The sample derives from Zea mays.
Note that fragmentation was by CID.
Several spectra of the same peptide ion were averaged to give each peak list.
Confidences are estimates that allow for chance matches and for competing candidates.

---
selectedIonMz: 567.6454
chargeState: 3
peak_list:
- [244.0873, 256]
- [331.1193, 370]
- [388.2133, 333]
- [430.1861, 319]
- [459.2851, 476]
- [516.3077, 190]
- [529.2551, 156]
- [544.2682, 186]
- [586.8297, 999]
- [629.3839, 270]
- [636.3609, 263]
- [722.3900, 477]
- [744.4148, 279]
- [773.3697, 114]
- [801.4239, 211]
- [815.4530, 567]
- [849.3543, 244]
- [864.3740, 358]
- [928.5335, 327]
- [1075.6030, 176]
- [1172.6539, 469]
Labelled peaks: 388.2133 -> y4, 516.3077 -> y5 +K, 629.3839 -> y6 +L, 744.4148 -> y7 +D, 815.4530 -> y8 +A, 928.5335 -> y9 +L, 1075.6030 -> y10 +F, 1172.6539 -> y11 +P, 586.8297 -> y11^2, 636.3609 -> y12^2 +V, 801.4239 -> y15^2 +SDQ, 430.1861 -> b4, 529.2551 -> b5 +V, 773.3697 -> b7 +PF, 244.0873 -> int. DQ, 331.1193 -> int. SDQ, 544.2682 -> int. PFLAD
Best match: VSDQVPFLADLKPSGK
Probability correct: 0.99
Could also be: none close
Modified residues: none
Chemical formula: C77H125N19O24
Calculated mass: 1699.9145 Da
Bonds covered: 10 of 15
Order not fixed by the main ion series: S2-Q4, P13-K16